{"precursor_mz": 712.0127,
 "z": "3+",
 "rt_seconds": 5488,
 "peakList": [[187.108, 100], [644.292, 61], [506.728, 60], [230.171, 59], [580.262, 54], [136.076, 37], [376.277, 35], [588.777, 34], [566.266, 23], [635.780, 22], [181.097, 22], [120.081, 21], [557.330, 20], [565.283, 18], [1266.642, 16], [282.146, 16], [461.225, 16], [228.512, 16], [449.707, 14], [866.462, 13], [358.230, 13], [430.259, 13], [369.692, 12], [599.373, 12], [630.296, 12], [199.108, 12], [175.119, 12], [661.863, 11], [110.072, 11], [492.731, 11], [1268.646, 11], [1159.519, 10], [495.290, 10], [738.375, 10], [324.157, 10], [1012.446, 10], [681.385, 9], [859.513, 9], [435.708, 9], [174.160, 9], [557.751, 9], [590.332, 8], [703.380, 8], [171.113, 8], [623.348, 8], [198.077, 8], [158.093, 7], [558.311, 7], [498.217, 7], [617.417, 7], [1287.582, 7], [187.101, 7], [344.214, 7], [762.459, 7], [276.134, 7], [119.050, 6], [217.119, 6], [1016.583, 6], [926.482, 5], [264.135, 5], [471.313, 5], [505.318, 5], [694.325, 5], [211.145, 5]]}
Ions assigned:
m/z 187.108: y2
m/z 358.230: b1
m/z 495.290: b2
m/z 623.348: b3
m/z 738.375: b4
m/z 369.692: b4^2
m/z 449.707: b5^2
m/z 1012.446: b6
m/z 506.728: b6^2
m/z 1159.519: b7
m/z 580.262: b7^2
m/z 1287.582: b8
m/z 644.292: b8^2
m/z 498.217: b6-NH3^2
m/z 635.780: b8-NH3^2
m/z 171.113: internal-PT-CO
m/z 181.097: internal-PT-H2O
m/z 199.108: internal-PT
m/z 276.134: internal-FQ
m/z 110.072: imm. H
m/z 120.081: imm. F
m/z 136.076: imm. Y
m/z 230.171: tag ion
Putative peptide: [+229.1629]-QHQDC[+57.0215]NFQVVYPTTPA
Probability correct: 99%
Chemical formula: C91[13C]4H141N24[15N]O29S
Precursor mass error: +0.5 ppm
Share of listed intensity explained: 56%
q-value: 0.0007
Precursor neutral mass: 2133.016 Da
Specificity: one end was not made by the enzyme

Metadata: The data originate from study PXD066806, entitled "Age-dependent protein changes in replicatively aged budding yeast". The sample is from Saccharomyces cerevisiae. Experimental condition: strain: BY4743 (diploid); material: isolated nuclei. Proteolytic enzyme: trypsin. The experiment used Q Exactive as its mass spectrometer.